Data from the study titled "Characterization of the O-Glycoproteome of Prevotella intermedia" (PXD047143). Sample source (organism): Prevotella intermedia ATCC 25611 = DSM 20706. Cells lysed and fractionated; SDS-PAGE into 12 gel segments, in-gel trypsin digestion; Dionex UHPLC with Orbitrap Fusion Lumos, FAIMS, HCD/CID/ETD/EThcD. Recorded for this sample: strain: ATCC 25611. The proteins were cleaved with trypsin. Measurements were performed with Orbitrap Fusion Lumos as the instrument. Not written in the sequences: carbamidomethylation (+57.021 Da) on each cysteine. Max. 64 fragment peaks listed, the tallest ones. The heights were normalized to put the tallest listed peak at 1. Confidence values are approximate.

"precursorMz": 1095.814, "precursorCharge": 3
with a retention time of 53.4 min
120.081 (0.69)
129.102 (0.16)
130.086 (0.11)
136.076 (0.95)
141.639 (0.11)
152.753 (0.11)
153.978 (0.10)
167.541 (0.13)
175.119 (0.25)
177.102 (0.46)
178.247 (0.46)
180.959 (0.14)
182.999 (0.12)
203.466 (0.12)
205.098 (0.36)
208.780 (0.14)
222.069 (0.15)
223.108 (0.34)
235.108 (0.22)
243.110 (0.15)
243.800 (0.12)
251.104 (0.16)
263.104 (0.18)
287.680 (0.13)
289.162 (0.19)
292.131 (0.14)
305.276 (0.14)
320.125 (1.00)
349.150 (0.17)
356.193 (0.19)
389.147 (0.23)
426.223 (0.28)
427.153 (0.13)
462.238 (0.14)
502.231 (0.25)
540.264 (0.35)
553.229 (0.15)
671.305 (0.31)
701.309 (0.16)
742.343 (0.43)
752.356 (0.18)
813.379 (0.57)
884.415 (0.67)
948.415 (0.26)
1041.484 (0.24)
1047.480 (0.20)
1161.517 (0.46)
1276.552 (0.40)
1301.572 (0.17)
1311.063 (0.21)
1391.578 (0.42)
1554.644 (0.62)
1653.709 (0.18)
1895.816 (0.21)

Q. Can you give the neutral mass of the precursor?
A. 3284.420 Da, which is the difference m/z − 1.00728 multiplied by 3.

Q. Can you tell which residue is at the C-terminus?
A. Arginine, written R.

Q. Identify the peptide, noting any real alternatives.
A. GFDFSIDFGYQLGGQVYDDNYAAAMNHNR
Confidence: 99%

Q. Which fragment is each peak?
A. imm(F) at 120.081, imm(Y) at 136.076, y1 at 175.119, a2 at 177.102, b2 at 205.098, int FS at 235.108, int GGQ at 243.110, int FD at 263.104, y2 at 289.162, a3 at 292.131, b3 at 320.125, int GYQ at 349.150, int QLGG at 356.193, y3 at 426.223, int GYQL at 462.238, y4 at 540.264, y5 at 671.305, y6 at 742.343, y7 at 813.379, y8 at 884.415, y17^2+ at 948.415, y9 at 1047.480, y10 at 1161.517, y11 at 1276.552, y12 at 1391.578, y13 at 1554.644, y14 at 1653.709, y17 at 1895.816

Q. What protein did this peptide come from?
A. SusC/RagA family protein (CTM46_02920, A0A2D3LIW4), residues 935 to 963 (shared; other genes: 6).

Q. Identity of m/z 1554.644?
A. m/z 1554.644 is labelled y13, which refers to the last 13 residues (YDDNYAAAMNHNR), charge 1+.

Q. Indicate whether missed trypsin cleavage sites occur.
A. No.

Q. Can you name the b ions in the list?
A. b2 and b3.